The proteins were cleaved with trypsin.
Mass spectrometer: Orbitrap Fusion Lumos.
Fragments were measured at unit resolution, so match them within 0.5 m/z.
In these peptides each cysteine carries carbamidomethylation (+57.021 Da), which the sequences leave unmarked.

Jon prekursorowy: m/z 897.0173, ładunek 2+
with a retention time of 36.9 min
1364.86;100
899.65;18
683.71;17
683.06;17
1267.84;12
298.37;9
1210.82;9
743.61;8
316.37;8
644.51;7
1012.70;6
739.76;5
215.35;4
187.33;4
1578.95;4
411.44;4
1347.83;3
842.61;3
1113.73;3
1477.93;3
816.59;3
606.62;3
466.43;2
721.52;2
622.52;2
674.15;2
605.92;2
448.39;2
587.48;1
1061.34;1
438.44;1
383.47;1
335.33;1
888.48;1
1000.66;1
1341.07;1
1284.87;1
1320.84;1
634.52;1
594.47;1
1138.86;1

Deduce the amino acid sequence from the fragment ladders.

Precursor m/z = 897.0173, charge = 2+, neutral mass = 1792.020 Da.

y ions, from the C-terminus, starting at water plus a proton (19.018):
y ion 587.48: +568.46 = a gap that this step does not resolve
y ion 644.51: +57.03 = G
y ion 743.61: +99.10 = V
y ion 842.61: +99.00 = V
y ion 899.65: +57.04 = G
y ion 1012.70: +113.05 = L/I
y ion 1113.73: +101.03 = T
y ion 1210.82: +97.09 = P
y ion 1267.84: +57.02 = G
y ion 1364.86: +97.02 = P
y ion 1477.93: +113.07 = L/I
y ion 1578.95: +101.02 = T
Gap between the last y ion and the whole peptide (MH+): 214.08 = possibly D + V, or L/I + T

b series from the N-terminal end, starting value H+ (1.007):
b2 215.35: +214.34 = possibly D + V, or L/I + T
b3 316.37: +101.02 = T
b ion 1320.84: +1004.47 = a gap that this step does not resolve
From the final b ion to the full peptide (MH+, water subtracted): 454.18 = a gap that this step does not resolve

b 1320.84 plus y 587.48 differs from the neutral mass plus two protons by 114.29 = a mass that would fit N, or G + G

Sequence with mass gaps: {214.34}TLPGPTLGVVG{114.29}{454.18}. Leu and Ile weigh the same, so both are written L.

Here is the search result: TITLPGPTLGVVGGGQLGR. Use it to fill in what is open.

Gap 214.34 -> TI (214.132)
Gap 114.29 -> GG (114.043)
Gap 454.18 -> QLGR (454.265)
Peptide mass: 1792.021 Da (calculated).

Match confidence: 0.99
Peak labels: [(587.48, "y6"), (644.51, "y7"), (743.61, "y8"), (842.61, "y9"), (899.65, "y10"), (1012.70, "y11"), (1113.73, "y12"), (1210.82, "y13"), (605.92, "y13^2"), (1267.84, "y14"), (1364.86, "y15"), (683.06, "y15^2"), (1477.93, "y16"), (739.76, "y16^2"), (1578.95, "y17"), (215.35, "b2"), (316.37, "b3"), (1320.84, "b15"), (1347.83, "y15-NH3"), (674.15, "y15-H2O^2"), (298.37, "b3-H2O"), (411.44, "b4-H2O"), (187.33, "a2")]